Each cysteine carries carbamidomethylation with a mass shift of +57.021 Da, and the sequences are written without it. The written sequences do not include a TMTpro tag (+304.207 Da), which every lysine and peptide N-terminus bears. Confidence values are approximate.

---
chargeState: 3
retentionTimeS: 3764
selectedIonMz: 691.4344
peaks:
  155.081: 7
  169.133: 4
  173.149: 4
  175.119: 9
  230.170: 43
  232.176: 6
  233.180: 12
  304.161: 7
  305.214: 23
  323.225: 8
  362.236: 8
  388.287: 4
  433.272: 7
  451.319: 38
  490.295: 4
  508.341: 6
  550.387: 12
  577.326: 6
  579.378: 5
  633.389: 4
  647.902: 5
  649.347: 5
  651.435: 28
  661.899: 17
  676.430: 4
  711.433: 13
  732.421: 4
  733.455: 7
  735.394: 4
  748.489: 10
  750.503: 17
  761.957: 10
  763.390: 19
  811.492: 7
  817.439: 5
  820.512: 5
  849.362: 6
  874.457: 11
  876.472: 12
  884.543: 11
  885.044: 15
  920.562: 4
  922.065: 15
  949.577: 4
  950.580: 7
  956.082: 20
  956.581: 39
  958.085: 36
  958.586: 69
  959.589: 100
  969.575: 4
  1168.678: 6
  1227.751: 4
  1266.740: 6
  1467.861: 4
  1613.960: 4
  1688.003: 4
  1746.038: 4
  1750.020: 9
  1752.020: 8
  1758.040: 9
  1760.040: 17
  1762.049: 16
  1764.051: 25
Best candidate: GAGSGE[Methyl]LKVTVK [30%]
Observed mass: 2071.281 Da
Identified fragments:
y1	451.32
y2	550.39
y3	651.44
y4	750.50
y8(2+)	748.49
y10(2+)	820.51
b1	362.24
b2	433.27
b3	490.30
b4	577.33
b8(2+)	661.90
b9(2+)	711.43
b10(2+)	761.96
b11(2+)	811.49
intact tag	305.21

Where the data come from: The sample comes from Homo sapiens. The proteins were cleaved with trypsin. Fragment spectra were generated by HCD and measured on Orbitrap Exploris 480.